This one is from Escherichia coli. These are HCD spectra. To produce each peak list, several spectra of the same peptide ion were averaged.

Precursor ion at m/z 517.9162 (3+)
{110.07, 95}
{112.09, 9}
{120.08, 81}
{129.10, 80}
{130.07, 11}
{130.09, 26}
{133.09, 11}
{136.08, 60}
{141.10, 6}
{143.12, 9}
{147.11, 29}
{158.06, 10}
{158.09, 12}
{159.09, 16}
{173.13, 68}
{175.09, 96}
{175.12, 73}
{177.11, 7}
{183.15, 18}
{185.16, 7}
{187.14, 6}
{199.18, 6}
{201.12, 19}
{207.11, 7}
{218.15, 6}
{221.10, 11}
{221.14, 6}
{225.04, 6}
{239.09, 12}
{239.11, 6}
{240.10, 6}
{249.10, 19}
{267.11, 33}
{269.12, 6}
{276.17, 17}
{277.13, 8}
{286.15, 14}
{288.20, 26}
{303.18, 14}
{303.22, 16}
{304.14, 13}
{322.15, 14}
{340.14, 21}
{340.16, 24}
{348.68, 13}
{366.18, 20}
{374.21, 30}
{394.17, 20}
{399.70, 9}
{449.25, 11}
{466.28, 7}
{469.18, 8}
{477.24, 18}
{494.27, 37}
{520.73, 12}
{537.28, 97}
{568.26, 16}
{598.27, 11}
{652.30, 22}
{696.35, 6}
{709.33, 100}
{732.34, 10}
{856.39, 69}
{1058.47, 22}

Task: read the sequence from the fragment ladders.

Taking the precursor at m/z 517.9162 with its charge of 3+, we get a neutral mass of 1550.727 Da.

y series (read from the C-terminus; start 19.018, water plus a proton):
y1 175.12: +156.10 = R
y2 303.18: +128.06 = Q
y3 374.21: +71.03 = A
y4 537.28: +163.07 = Y
y5 652.30: +115.02 = D
y6 709.33: +57.03 = G
y7 856.39: +147.06 = F
y 1058.47: +202.08 = a mass that would fit A + M, or C + V, or T + T
End of the y ladder to MH+: 493.26 = a gap that this step does not resolve

b series, N-terminal end first, starting from the mass of a proton (1.007):
b 494.27: +493.26 = a gap that this step does not resolve
b 696.35: +202.08 = a mass that would fit A + M, or C + V, or T + T

Result: <493.26><202.08>FGDYAQR, incomplete where a mass is shown.

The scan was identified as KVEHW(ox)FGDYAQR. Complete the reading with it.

KVEH weighs 493.265, for the gap of 493.26.
W(ox) weighs 202.074, for the gap of 202.08.
Whole peptide: calculated 1550.727 Da, measured 1550.727.

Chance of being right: 0.99
Fragment assignments: 709.33: y6, 537.28: y4, 110.07: H immonium, 120.08: F immonium, 175.12: y1, 856.39: y7, 136.08: Y immonium, 494.27: b4, 267.11: int(EH), 374.21: y3, 340.16: b5-NH3^2, 652.30: y5, 1058.47: y8, 340.14: int(HW(ox)), 366.18: int(VEH), 249.10: int(EH-H2O), 477.24: b4-NH3, 159.09: W immonium, 568.26: int(VEHW(ox)), 303.18: y2, 286.15: y2-NH3, 348.68: b5^2, 158.09: y1-NH3, 520.73: y8-H2O^2, 598.27: y9^2, 112.09: R-NH3 immonium, 469.18: int(EHW(ox)), 466.28: a4, 239.11: int(EH-CO), 696.35: b5